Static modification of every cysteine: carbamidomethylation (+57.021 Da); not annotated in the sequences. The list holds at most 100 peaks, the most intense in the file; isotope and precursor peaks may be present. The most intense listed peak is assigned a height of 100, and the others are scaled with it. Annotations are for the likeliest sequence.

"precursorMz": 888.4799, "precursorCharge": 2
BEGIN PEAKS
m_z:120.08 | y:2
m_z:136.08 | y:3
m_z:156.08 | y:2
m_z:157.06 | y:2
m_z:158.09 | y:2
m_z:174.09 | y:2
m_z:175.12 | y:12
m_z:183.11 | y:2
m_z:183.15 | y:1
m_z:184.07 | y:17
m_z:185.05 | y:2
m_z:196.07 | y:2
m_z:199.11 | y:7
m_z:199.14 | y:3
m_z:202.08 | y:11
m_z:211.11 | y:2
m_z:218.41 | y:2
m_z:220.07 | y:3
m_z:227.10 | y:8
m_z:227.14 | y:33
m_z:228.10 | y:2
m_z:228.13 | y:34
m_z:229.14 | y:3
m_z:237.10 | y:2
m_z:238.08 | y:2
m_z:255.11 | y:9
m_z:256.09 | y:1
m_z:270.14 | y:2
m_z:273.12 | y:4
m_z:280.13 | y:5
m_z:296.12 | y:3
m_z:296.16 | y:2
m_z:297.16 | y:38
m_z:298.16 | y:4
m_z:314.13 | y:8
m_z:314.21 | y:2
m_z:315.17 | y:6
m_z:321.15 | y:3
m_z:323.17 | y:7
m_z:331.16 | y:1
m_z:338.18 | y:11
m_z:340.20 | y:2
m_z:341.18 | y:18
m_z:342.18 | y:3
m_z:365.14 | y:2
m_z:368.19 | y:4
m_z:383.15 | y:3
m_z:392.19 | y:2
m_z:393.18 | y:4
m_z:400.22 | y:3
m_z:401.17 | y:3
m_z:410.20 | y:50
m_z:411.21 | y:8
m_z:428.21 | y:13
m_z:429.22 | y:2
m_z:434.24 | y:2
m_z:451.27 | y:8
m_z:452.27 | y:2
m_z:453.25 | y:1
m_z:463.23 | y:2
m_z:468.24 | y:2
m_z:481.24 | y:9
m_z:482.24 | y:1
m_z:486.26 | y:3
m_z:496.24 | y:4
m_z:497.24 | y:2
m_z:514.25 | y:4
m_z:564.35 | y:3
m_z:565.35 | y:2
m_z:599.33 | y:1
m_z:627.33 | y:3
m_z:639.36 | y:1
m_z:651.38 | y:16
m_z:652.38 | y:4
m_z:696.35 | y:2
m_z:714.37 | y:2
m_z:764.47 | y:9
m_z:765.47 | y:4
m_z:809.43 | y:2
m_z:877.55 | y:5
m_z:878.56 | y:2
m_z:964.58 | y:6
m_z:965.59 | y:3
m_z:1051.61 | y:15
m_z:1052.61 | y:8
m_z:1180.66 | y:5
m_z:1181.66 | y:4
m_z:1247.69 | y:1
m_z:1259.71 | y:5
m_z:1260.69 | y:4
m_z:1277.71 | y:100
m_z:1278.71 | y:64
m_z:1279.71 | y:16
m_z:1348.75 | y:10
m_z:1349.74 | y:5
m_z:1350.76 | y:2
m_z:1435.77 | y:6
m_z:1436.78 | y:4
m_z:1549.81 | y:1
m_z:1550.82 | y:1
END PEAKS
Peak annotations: 175.12 y1, 338.18 y2, 451.27 y3, 564.35 y4, 651.38 y5, 764.47 y6, 877.55 y7, 964.58 y8, 1051.61 y9, 1180.66 y10, 1277.71 y11, 639.36 y11++, 1348.75 y12, 1435.77 y13, 227.14 b2, 341.18 b3, 428.21 b4, 158.09 y1-NH3, 321.15 y2-NH3, 434.24 y3-NH3, 1259.71 y11-H2O, 323.17 b3-H2O, 410.20 b4-H2O, 481.24 b5-H2O, 199.14 a2, 400.22 a4, 174.09 internal-NS-CO, 184.07 internal-NS-H2O, 202.08 internal-NS, 228.13 internal-IN, 255.11 internal-NSA-H2O, 273.12 internal-NSA, 296.12 internal-PES-H2O, 297.16 internal-INS-H2O, 314.13 internal-PES, 314.21 internal-SLL, 315.17 internal-INS, 401.17 internal-PESS, 514.25 internal-PESSL, 627.33 internal-PESSLL, 136.08 Imm-Y, 229.14 internal-IN iso1, 298.16 internal-INS-H2O iso1, 411.21 b4-H2O iso1, 429.22 b4 iso1, 452.27 y3 iso1, 482.24 b5-H2O iso1, 565.35 y4 iso1, 652.38 y5 iso1, 765.47 y6 iso1, 878.56 y7 iso1, 965.59 y8 iso1, 1181.66 y10 iso1, 1278.71 y11 iso1, 1279.71 y11 iso2, 1349.74 y12 iso1, 1436.78 y13 iso1
Proposed peptide: (+42.01)-AINSAPESSLLSLLYR
Match confidence: 99%
Close rivals: none found
Modifications: acetylation on the N-terminus | Error: -0.7 ppm | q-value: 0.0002 | Protein: tRNA-binding domain-containing protein (KXV57_007926, A0A9P8ST30) | Residues: 2-17 | Protein's organism: Aspergillus fumigatus | Observed mass: 1774.945 Da | Residues whose order the peaks leave open: A1-I2

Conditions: Species: Aspergillus fumigatus CEA10. Experimental condition: strain: CEA10; extract: SDS buffer extract. Enzyme: trypsin. The spectra were recorded on Q Exactive HF.